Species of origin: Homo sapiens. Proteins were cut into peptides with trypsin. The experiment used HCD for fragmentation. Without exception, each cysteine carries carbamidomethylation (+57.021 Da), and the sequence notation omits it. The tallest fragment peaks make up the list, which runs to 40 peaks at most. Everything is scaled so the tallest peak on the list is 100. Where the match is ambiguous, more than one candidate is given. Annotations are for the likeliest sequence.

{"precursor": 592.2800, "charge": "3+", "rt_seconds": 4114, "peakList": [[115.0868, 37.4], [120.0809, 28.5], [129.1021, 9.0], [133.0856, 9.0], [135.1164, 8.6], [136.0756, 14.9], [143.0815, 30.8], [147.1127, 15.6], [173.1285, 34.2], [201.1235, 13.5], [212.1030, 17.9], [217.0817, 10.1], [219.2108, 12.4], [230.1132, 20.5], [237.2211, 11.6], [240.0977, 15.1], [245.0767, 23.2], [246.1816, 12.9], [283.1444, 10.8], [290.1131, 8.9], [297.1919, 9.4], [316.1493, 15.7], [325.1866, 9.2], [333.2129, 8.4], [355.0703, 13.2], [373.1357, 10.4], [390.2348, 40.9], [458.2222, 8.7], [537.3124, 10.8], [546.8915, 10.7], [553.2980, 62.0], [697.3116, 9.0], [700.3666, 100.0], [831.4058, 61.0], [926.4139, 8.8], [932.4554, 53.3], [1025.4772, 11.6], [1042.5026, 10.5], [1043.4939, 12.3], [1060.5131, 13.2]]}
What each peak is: 147.1127 (y1 +K) | 246.1816 (y2 +V) | 333.2129 (y3 +S) | 390.2348 (y4 +G) | 553.2980 (y5 +Y) | 700.3666 (y6 +F) | 831.4058 (y7 +M) | 932.4554 (y8 +T) | 1060.5131 (y9 +Q) | 143.0815 (b2 +AA) | 230.1132 (b3 +S) | 458.2222 (b5 +LD) | 129.1021 (y1-H2O) | 1042.5026 (y9-H2O) | 1043.4939 (y9-NH3) | 212.1030 (b3-H2O) | 325.1866 (b4-H2O) | 697.3116 (b7-H2O) | 926.4139 (b9-H2O) | 115.0868 (a2) | 173.1285 (int SL-CO) | 201.1235 (int SL) | 217.0817 (int DE-CO) | 245.0767 (int DE) | 316.1493 (int SLD) | 373.1357 (int DEQ) | 120.0809 (immonium F) | 136.0756 (immonium Y)
Leading candidate: AASLDEQQTMFYGSVK [99%]
Modifications: none
Monoisotopic mass: 1773.8244 Da
Backbone bonds with an ion: 12 of 15
Protein: Vasoactive intestinal polypeptide receptor 1 (VIPR1, P32241)